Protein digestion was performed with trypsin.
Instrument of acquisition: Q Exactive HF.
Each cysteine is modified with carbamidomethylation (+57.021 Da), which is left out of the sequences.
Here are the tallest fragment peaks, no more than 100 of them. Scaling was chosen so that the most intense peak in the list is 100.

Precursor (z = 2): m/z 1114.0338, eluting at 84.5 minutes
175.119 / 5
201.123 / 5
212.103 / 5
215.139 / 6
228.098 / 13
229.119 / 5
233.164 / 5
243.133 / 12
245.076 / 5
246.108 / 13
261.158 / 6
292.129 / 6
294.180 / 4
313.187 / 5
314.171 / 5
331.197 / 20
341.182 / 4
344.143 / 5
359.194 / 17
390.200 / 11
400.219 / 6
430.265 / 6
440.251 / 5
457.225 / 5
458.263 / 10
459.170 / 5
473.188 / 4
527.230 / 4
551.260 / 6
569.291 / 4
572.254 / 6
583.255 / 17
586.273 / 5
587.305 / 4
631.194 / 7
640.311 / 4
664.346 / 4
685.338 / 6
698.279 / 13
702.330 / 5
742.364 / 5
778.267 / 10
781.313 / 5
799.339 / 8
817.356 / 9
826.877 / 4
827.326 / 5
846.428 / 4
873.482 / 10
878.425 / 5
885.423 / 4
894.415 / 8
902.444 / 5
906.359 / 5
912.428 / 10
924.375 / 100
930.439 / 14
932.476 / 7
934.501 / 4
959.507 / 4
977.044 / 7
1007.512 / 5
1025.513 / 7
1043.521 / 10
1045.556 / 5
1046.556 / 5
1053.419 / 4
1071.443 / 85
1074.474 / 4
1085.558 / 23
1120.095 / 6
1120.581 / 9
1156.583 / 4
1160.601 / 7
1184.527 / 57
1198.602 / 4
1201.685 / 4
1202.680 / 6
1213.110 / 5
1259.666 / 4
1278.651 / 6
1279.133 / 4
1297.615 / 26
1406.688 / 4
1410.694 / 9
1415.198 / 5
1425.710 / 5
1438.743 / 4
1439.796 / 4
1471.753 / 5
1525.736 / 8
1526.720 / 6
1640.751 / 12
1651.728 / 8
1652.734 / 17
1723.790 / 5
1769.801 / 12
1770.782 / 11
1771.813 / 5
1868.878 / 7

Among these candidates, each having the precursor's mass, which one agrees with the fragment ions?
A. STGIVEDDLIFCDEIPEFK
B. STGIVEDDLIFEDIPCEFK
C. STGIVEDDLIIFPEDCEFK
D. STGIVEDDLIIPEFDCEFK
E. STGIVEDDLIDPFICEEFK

Answer: C (STGIVEDDLIIFPEDCEFK).

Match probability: 90%
Ions assigned:
| m/z | ion |
|---|---|
| 201.123 | VE-CO internal |
| 228.098 | b3-H2O+ |
| 229.119 | VE internal |
| 233.164 | IF-CO internal |
| 245.076 | ED internal |
| 246.108 | b3+ |
| 261.158 | IF internal |
| 294.180 | y2+ |
| 331.197 | a4+ |
| 341.182 | b4-H2O+ |
| 344.143 | VED internal |
| 359.194 | b4+ |
| 430.265 | a5+ |
| 440.251 | b5-H2O+ |
| 458.263 | b5+ |
| 459.170 | VEDD internal |
| 473.188 | EDDL internal |
| 569.291 | b6-H2O+ |
| 583.255 | y4+ |
| 587.305 | b6+ |
| 640.311 | y10-H2O++ |
| 698.279 | y5+ |
| 702.330 | b7+ |
| 778.267 | PEDCEF internal |
| 799.339 | b8-H2O+ |
| 817.356 | b8+ |
| 827.326 | y6+ |
| 902.444 | a9+ |
| 906.359 | y7-H2O+ |
| 912.428 | b9-H2O+ |
| 924.375 | y7+ |
| 930.439 | b9+ |
| 1025.513 | b10-H2O+ |
| 1043.521 | b10+ |
| 1071.443 | y8+ |
| 1184.527 | y9+ |
| 1297.615 | y10+ |
| 1410.694 | y11+ |
| 1525.736 | y12+ |
| 1640.751 | y13+ |
| 1769.801 | y14+ |
| 1868.878 | y15+ |